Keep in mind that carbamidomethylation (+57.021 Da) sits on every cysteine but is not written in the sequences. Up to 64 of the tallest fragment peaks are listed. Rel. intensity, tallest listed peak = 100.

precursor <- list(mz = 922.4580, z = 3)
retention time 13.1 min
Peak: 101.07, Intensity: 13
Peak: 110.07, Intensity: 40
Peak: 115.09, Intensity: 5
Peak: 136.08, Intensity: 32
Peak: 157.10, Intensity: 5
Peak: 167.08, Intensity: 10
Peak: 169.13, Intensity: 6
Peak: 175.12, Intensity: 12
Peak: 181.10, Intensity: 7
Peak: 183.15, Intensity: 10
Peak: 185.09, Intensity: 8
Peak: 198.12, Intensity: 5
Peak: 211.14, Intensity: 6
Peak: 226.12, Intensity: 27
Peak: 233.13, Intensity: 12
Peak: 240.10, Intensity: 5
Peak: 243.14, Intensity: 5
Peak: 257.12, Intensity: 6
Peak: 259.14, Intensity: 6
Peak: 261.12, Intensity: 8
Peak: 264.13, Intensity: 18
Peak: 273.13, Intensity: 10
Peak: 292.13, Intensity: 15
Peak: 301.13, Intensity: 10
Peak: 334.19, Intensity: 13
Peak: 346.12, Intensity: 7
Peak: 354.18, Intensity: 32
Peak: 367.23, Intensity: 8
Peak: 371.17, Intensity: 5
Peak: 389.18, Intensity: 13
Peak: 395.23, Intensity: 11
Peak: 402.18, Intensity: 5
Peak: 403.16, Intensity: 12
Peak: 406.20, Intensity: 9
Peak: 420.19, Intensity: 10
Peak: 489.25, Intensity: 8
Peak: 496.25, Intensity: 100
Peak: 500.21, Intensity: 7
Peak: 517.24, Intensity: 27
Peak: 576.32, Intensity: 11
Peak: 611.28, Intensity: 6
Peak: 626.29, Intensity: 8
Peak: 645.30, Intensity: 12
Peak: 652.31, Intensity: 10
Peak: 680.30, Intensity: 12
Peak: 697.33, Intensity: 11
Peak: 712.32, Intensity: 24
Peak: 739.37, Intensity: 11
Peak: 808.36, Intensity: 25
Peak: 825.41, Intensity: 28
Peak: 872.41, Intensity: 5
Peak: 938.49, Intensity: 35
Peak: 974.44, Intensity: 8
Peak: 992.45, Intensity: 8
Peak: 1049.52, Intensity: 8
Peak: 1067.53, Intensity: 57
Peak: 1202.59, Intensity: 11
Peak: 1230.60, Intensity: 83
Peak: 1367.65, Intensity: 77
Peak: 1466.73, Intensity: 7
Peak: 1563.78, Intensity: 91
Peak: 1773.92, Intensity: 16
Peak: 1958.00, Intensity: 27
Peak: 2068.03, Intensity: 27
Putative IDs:
* YPQQYQPSPLPVHYELLTDGYTR	99%
Intensity explained: 92% | Bonds covered: 17 of 22 | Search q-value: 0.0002 | Stretches of unproven order: Y1-P2, P7-S8, P9-L10, G20-T22
Fragment ions: 175.12 = y1, 496.25 = y4, 611.28 = y5, 712.32 = y6, 825.41 = y7, 938.49 = y8, 1067.53 = y9, 1230.60 = y10, 1367.65 = y11, 1466.73 = y12, 1563.78 = y13, 1773.92 = y15, 1958.00 = y17, 261.12 = b2, 389.18 = b3, 517.24 = b4, 680.30 = b5, 808.36 = b6, 992.45 = b8, 1202.59 = b10, 259.14 = y2-NH3, 1049.52 = y9-H2O, 2068.03 = y18-H2O, 371.17 = b3-H2O, 500.21 = b4-NH3, 974.44 = b8-H2O, 233.13 = a2, 489.25 = a4, 652.31 = a5, 157.10 = PS-CO internal, 167.08 = PS-H2O internal, 183.15 = PL-CO internal, 185.09 = PS internal, 198.12 = PQ-CO internal, 211.14 = PL internal, 226.12 = PQ internal, 257.12 = QQ internal, 264.13 = QY-CO internal, 273.13 = HY-CO internal, 292.13 = QY internal, 301.13 = HY internal, 334.19 = PVH internal, 354.18 = PQQ internal, 395.23 = PSPL internal, 420.19 = QQY internal, 626.29 = PVHYE internal, 645.30 = PQQYQ internal, 739.37 = PVHYEL internal, 101.07 = Imm-Q, 110.07 = Imm-H, 136.08 = Imm-Y

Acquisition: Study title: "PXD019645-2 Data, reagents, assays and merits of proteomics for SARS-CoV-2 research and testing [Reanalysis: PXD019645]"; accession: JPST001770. The protease here was trypsin. Instrument for these spectra: Orbitrap Fusion Lumos.